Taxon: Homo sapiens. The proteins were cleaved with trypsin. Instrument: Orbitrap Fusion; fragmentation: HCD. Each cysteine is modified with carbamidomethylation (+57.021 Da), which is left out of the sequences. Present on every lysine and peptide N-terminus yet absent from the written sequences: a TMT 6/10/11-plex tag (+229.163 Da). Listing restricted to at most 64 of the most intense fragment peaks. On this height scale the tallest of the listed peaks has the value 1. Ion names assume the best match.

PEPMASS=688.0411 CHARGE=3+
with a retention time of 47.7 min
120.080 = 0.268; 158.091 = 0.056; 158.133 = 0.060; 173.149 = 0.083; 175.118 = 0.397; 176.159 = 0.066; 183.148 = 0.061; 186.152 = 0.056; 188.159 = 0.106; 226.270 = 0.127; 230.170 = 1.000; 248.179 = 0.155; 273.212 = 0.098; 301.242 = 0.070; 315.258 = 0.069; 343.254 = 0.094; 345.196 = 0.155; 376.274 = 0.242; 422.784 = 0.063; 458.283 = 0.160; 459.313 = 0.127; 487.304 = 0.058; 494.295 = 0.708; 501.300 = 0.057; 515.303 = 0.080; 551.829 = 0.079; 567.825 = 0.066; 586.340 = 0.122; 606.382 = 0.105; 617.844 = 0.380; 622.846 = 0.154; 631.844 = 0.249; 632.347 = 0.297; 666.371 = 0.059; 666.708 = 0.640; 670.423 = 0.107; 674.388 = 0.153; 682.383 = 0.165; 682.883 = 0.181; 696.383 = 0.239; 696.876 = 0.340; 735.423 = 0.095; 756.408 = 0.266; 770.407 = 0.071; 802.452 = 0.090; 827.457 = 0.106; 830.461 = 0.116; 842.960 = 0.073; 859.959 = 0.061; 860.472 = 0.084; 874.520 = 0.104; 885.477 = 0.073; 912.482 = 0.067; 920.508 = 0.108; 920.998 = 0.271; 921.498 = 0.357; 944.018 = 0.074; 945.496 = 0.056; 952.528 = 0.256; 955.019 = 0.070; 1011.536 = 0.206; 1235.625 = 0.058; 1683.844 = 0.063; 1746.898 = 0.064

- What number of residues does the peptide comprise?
  Its length is 11 residues.

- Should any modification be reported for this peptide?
  Yes, it has oxidation on M10.

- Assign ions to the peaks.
  * 376.274 = y(1) +K
* 345.196 = b(1) +D
* 494.295 = b(5)(2+)
* 567.825 = b(6)(2+) +F
* 632.347 = b(7)(2+) +E
* 696.876 = b(8)(2+) +E
* 770.407 = b(9)(2+) +F
* 459.313 = y(2)-CH4SO
* 606.382 = y(3)-CH4SO
* 735.423 = y(4)-CH4SO
* 1011.536 = y(6)-CH4SO
* 666.708 = prec-CH4SO(3+)
* 120.080 = imm F
* 230.170 = intact tag

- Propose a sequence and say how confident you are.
  DGKLDFEEFM[Oxidation]K
Certainty: near certain